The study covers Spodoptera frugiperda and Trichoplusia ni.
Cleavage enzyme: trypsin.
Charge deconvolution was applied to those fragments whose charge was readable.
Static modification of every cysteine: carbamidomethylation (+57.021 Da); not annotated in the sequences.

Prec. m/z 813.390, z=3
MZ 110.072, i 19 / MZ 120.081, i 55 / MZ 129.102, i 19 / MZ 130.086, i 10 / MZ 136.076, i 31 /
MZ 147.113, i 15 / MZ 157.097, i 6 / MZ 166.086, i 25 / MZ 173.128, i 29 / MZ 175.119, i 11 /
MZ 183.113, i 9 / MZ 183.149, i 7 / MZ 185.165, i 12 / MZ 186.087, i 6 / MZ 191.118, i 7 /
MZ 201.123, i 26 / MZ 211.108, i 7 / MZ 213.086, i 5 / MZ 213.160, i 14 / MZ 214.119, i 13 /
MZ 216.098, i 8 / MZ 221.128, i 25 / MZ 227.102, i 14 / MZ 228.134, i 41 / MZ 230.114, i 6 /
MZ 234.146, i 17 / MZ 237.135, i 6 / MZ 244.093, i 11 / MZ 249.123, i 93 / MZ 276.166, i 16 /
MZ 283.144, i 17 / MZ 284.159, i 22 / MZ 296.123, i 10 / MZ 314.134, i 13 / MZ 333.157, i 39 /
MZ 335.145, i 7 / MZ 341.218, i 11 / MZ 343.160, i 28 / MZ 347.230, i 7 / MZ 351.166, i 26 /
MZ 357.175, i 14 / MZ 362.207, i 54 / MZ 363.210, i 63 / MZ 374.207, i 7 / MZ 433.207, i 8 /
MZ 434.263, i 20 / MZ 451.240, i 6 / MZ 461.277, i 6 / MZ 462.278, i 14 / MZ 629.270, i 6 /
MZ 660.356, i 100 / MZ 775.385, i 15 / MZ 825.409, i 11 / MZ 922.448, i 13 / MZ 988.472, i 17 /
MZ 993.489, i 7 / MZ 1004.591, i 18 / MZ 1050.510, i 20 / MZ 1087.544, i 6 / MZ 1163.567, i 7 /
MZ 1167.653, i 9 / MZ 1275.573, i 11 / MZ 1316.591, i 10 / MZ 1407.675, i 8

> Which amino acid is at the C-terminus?
The residue is lysine (K).

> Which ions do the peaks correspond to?
  660.356 y6
  120.081 Imm-F
  173.128 a2
  201.123 b2
  284.159 b3-H2O
  434.263 y4
  1050.510 y10
  129.102 y1-H2O
  110.072 Imm-H
  234.146 y2
  147.113 y1
  775.385 y7
  357.175 DLGA internal
  922.448 y8
  314.134 PES internal
  1275.573 b11
  296.123 PES-H2O internal
  130.086 y1-NH3
  183.113 b2-H2O
  1407.675 y13
  433.207 b4
  993.489 y9
  347.230 y3

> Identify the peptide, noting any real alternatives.
ISTMNTFHVEDLGAFDPESLSK
Chance of being right: 0.99

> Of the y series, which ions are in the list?
y1, y2, y3, y4, y6, y7, y8, y9, y10 and y13.

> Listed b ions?
b2, b4 and b11.

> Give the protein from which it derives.
SFRICE_000650 (SFRICE_000650, A0A2H1WG35, Spodoptera frugiperda), residues 182 to 203 (shared; other genes: 1).